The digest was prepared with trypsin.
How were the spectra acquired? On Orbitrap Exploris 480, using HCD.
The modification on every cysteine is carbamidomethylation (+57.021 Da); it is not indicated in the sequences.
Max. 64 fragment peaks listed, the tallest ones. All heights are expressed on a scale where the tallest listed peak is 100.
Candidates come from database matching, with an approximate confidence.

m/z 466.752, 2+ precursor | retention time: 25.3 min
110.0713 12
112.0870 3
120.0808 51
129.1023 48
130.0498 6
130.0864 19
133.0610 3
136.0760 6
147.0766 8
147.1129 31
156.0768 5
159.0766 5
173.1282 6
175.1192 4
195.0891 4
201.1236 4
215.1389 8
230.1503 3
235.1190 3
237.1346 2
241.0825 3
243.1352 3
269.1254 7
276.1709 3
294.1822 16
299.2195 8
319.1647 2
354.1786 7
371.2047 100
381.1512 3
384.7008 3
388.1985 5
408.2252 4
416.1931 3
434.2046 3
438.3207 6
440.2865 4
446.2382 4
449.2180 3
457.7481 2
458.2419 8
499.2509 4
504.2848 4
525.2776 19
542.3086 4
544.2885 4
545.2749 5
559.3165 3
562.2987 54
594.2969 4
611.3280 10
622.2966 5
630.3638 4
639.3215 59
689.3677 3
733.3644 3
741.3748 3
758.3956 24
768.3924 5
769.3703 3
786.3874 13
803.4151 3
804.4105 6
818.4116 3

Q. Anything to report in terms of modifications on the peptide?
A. No, there is none to report.

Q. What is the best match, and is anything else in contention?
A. RVDPGNFK
Certainty: good

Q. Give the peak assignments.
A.
imm. R-NH3: 112.0870
imm. F: 120.0808
y1-H2O+: 129.1023
y1-NH3+: 130.0864
y1+: 147.1129
internal-PGN: 269.1254
y2-H2O+: 276.1709
y2+: 294.1822
b3-NH3+: 354.1786
b3+: 371.2047
y3+: 408.2252
internal-PGNF: 416.1931
prec-H2O++: 457.7481
prec-NH3++: 458.2419
b5+: 525.2776
y5-NH3+: 545.2749
y5+: 562.2987
a6+: 611.3280
b6-NH3+: 622.2966
b6+: 639.3215
a7+: 758.3956
b7-NH3+: 769.3703
b7+: 786.3874

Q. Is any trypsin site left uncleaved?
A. 1 (after R1).

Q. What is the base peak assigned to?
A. The m/z 371.2047 peak is b3+, meaning the first 3 residues (RVD), charge 1+.